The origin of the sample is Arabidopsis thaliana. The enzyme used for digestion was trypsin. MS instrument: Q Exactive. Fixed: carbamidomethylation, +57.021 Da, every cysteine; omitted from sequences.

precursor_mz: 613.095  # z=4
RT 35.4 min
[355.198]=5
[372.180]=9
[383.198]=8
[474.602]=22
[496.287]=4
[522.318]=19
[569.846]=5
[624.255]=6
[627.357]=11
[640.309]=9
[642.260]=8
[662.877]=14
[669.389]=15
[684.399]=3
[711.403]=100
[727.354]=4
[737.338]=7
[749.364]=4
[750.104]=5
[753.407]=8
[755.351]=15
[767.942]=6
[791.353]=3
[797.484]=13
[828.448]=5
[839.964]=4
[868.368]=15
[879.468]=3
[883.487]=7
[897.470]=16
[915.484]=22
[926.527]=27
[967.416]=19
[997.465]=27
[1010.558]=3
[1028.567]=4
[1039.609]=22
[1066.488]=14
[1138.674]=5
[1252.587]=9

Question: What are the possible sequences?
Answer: IKLEAESGSLPADVIEKFPHIR, secure

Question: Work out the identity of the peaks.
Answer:
internal GSLP: 355.198
y(12)³⁺: 474.602
y(4): 522.318
y(9)²⁺: 569.846
y(10)²⁺: 627.357
y(11)²⁺: 662.877
y(5): 669.389
b(6): 684.399
y(12)²⁺: 711.403
y(13)²⁺: 767.942
y(6): 797.484
b(8): 828.448
y(15)²⁺: 839.964
y(16)²⁺: 883.487
b(9)-H2O: 897.470
b(9): 915.484
y(7): 926.527
b(10)-H2O: 1010.558
b(10): 1028.567
y(8): 1039.609
y(9): 1138.674

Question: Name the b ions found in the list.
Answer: b6, b8, b9 and b10.